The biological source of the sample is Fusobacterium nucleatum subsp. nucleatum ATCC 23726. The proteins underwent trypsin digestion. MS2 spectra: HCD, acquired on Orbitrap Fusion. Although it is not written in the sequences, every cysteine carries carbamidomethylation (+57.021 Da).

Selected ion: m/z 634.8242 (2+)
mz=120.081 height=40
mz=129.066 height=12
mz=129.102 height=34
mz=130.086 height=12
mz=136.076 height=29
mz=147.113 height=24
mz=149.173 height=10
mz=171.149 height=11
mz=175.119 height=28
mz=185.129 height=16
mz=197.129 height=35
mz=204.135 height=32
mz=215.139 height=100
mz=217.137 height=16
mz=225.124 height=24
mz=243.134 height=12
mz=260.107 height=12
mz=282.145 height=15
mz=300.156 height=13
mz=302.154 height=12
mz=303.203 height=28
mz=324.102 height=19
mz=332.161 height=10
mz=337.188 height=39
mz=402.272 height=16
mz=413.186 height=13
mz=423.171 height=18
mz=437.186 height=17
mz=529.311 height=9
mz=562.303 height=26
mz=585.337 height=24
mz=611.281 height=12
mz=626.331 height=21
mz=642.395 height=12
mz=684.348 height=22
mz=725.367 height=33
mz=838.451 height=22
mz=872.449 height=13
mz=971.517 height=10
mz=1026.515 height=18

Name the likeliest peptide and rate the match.
EIGMLYCVVGK
Conf.: 99%

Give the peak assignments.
[(129.102, "y1-H2O"), (130.086, "y1-NH3"), (136.076, "immonium Y"), (147.113, "y1"), (204.135, "y2"), (215.139, "a2"), (225.124, "b2-H2O"), (243.134, "b2"), (260.107, "internal CV"), (282.145, "b3-H2O"), (300.156, "b3"), (302.154, "internal IGM"), (303.203, "y3"), (324.102, "internal YC"), (402.272, "y4"), (413.186, "b4-H2O"), (423.171, "internal YCV"), (437.186, "internal LYC"), (562.303, "y5"), (725.367, "y6"), (838.451, "y7"), (1026.515, "y9")]

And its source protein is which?
DUF2179 domain-containing protein (HMPREF0397_1380, D5RDU5), residues 235 to 245.

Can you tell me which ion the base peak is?
You are looking at a2 at m/z 215.139, which corresponds to the first 2 residues (EI), charge 1+, minus CO.

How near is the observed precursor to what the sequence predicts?
We calculate m/z 634.8225, so the error is +2.7 ppm.

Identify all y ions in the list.
y1, y2, y3, y4, y5, y6, y7 and y9.